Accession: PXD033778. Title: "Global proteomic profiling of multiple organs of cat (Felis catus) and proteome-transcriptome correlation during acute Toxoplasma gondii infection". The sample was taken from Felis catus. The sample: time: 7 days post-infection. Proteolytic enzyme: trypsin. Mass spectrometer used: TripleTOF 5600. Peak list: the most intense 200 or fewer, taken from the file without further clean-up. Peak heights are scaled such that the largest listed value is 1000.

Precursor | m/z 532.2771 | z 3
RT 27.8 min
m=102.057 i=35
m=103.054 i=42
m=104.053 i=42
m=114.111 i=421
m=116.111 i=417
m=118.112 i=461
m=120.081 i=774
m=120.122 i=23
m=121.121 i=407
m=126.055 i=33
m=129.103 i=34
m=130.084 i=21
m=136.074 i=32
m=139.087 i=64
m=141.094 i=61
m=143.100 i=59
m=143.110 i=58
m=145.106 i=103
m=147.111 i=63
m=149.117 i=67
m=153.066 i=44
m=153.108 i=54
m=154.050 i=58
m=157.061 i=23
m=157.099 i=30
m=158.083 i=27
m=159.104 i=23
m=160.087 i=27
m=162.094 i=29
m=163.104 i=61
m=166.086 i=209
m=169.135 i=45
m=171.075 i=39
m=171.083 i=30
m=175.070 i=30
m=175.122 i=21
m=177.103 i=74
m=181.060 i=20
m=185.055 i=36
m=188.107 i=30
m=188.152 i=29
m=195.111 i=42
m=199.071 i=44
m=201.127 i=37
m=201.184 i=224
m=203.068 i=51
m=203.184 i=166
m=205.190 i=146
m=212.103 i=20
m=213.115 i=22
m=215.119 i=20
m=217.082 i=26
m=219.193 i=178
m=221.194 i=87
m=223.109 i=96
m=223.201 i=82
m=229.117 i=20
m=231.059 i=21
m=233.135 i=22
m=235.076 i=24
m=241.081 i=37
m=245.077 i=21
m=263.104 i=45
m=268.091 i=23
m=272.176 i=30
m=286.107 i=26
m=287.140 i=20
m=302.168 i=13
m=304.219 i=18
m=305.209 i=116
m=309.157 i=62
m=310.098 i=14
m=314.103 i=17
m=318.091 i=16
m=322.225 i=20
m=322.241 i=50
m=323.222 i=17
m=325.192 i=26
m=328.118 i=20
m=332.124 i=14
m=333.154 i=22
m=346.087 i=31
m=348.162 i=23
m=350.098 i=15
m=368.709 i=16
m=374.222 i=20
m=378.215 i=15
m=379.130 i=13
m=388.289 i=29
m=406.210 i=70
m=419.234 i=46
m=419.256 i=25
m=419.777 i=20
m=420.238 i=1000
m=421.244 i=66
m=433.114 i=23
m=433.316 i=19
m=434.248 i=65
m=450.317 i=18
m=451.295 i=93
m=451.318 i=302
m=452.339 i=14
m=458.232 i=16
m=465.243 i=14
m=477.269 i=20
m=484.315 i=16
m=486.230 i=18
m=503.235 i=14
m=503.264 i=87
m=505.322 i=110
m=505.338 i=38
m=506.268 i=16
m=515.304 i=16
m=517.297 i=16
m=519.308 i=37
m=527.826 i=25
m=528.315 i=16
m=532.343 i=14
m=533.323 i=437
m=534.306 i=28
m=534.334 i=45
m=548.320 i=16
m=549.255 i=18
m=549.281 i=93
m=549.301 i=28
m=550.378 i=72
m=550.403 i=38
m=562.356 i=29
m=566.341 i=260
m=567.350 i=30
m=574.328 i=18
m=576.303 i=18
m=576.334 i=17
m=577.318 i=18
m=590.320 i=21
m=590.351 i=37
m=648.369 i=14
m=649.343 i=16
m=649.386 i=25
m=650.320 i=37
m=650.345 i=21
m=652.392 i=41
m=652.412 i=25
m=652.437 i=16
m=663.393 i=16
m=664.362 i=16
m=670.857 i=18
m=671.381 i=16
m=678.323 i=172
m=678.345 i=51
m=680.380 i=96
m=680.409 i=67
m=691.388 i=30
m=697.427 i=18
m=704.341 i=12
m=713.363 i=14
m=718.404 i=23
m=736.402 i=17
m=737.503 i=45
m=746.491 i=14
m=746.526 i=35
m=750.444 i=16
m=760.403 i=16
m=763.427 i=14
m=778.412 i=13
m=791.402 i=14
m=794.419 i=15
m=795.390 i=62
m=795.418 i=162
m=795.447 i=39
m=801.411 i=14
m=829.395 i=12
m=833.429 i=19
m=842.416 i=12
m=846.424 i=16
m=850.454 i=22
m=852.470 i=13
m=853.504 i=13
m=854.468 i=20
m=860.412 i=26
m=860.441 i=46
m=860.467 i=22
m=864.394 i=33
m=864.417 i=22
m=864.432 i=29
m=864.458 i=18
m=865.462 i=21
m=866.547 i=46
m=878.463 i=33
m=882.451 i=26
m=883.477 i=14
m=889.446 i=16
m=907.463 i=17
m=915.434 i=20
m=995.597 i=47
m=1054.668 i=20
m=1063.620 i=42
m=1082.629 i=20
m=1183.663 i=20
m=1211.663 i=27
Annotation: y1 +K[+304.2054] = 451.318; y2 +D = 566.341; y5 +DSM[+15.9949] = 915.434; b1 +[+304.2054]-D = 420.238; b4 +LFD = 795.418; b5 +S = 882.451; b5-H2O = 864.432; a2 = 505.322; a3 = 652.392; imm M = 104.053; reporter = 114.111; reporter = 116.111; reporter = 118.112; reporter = 120.122; reporter = 121.121; b1 M+1 = 421.244
What it could be:
1. [+304.2054]-DLFDSM[+15.9949]DK[+304.2054] | very strong, 99%
Formula: C55[13C]14H111N15[15N]2O23S
Mass error: -4.7 ppm
Explained intensity: 33%
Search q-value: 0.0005
Protein's organism: Felis catus